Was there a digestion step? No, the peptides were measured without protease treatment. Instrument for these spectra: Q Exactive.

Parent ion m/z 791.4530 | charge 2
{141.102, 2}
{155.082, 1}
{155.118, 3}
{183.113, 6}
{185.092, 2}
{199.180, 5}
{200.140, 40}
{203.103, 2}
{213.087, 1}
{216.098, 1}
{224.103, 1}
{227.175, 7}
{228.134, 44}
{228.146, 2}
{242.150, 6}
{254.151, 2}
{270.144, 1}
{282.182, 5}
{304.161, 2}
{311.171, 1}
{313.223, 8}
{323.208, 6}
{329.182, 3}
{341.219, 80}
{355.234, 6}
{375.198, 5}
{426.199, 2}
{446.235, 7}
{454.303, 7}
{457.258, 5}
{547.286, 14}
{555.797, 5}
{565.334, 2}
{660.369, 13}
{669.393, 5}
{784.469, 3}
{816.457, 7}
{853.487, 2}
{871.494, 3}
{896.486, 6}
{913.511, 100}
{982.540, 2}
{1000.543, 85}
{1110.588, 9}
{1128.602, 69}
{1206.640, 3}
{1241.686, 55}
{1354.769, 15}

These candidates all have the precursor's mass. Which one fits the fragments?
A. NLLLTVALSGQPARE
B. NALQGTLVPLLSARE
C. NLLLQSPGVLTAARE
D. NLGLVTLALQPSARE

Best fit: C
Matching b and y ions: 8 for A, 2 for B, 16 for C and 4 for D.

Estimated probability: 99%
Peak annotations: 155.082: internal PG, 185.092: internal SP, 199.180: internal LL-CO, 200.140: a2, 216.098: internal QS, 227.175: internal LL, 228.134: b2, 228.146: internal AR, 242.150: internal LQ, 254.151: internal PGV, 304.161: y2, 311.171: internal LQS-H2O, 313.223: a3, 323.208: b3-H2O, 329.182: internal LQS, 341.219: b3, 355.234: internal LLQ, 375.198: y3, 446.235: y4, 454.303: b4, 457.258: y9^2+, 547.286: y5, 555.797: y11-H2O^2+, 565.334: b5-NH3, 660.369: y6, 669.393: b6, 816.457: y8, 896.486: y9-NH3, 913.511: y9, 982.540: y10-H2O, 1000.543: y10, 1110.588: y11-H2O, 1128.602: y11, 1241.686: y12, 1354.769: y13